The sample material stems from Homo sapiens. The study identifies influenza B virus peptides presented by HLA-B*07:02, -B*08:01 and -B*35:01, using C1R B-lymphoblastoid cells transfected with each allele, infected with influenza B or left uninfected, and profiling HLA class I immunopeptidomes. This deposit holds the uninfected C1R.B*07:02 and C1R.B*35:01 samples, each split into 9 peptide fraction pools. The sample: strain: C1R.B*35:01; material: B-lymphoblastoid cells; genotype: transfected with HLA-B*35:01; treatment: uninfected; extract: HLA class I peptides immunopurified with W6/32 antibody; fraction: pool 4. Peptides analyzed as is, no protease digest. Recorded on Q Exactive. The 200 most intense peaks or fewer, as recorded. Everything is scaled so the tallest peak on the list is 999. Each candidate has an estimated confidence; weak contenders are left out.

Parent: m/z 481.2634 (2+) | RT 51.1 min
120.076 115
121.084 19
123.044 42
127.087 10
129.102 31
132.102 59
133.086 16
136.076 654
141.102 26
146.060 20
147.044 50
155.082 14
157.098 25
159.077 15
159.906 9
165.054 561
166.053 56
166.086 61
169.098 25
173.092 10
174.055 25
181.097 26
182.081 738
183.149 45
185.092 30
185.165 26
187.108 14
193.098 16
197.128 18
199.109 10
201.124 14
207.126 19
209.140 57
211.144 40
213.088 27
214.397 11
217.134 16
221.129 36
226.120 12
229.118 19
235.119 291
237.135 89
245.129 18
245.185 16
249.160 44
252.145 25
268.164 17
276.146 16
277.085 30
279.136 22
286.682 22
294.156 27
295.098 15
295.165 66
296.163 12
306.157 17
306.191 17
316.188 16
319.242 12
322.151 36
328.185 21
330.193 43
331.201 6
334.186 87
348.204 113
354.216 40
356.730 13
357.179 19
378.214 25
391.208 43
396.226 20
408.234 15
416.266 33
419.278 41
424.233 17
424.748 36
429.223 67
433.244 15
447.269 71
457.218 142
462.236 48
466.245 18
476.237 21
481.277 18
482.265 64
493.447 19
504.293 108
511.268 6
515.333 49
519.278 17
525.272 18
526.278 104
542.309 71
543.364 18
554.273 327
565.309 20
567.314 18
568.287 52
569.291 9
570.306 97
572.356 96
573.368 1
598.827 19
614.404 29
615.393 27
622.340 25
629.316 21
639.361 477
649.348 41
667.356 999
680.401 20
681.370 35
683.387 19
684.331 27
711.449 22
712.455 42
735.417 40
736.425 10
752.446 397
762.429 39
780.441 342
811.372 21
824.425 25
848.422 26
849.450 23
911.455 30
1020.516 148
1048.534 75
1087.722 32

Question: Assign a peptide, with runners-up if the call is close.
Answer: LPHVGYLY (99%)

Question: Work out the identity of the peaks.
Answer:
- 667.356: b6
- 182.081: y1
- 136.076: imm. Y
- 639.361: a6
- 752.446: a7
- 780.441: b7
- 554.273: PHVGY internal
- 235.119: PH internal
- 457.218: HVGY internal
- 348.204: b3
- 504.293: b5
- 237.135: HV internal
- 334.186: PHV internal
- 447.269: b4
- 295.165: y2
- 209.140: HV-CO internal
- 183.149: a2
- 391.208: PHVG internal
- 330.193: b3-H2O
- 649.348: b6-H2O
- 419.278: a4
- 211.144: b2
- 762.429: b7-H2O
- 129.102: VG-CO internal
- 294.156: HVG internal
- 848.422: y7
- 157.098: VG internal
- 207.126: PH-CO internal
- 433.244: VGYL internal

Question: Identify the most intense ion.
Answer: m/z 667.356: b6, the first 6 residues (LPHVGY), charge 1+.

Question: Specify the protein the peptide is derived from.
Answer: BLOC-2 complex member HPS3 (HPS3, Q969F9), residues 348 to 355.

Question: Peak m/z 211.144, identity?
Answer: The peak at m/z 211.144 is the ion b2, which here means the first 2 residues (LP), charge 1+.